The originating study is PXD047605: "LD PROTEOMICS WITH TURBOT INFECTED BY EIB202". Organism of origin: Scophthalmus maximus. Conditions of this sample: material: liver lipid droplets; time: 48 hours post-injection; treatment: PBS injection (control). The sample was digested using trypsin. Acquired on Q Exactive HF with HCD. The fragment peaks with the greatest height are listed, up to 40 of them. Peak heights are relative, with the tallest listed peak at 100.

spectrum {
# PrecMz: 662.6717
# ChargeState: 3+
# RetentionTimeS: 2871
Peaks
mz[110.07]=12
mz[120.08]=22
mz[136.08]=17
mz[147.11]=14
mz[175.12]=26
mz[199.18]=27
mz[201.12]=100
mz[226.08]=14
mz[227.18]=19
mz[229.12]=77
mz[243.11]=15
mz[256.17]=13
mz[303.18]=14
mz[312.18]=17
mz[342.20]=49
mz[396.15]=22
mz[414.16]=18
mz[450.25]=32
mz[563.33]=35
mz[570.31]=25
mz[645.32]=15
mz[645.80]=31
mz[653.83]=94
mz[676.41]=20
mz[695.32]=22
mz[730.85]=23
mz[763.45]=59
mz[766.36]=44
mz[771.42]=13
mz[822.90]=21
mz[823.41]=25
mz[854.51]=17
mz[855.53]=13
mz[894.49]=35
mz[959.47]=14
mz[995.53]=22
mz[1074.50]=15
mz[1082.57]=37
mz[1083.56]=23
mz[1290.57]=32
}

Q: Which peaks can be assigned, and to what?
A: 175.12 (y1) | 312.18 (y2) | 959.47 (y8) | 1074.50 (y9) | 1290.57 (y11) | 645.80 (y11++) | 695.32 (y12++) | 730.85 (y13++) | 766.36 (y14++) | 822.90 (y15++) | 229.12 (b2) | 342.20 (b3) | 894.49 (b9-H2O) | 201.12 (a2) | 199.18 (internal IL-CO) | 227.18 (internal IL) | 256.17 (internal LAA) | 110.07 (H immonium) | 823.41 (y15++ iso1)

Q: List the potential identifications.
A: DILLAAVSEDSTM[+15.9949]AQIHR
Confidence: almost certain, 99%
Other possibilities: nothing close
Probably co-isolated: QNSTMSILFAGR (2+), giving 243.11 (b2) | 303.18 (y3) | 450.25 (y4) | 563.33 (y5) | 676.41 (y6) | 763.45 (y7) | 995.53 (y9) | 1082.57 (y10)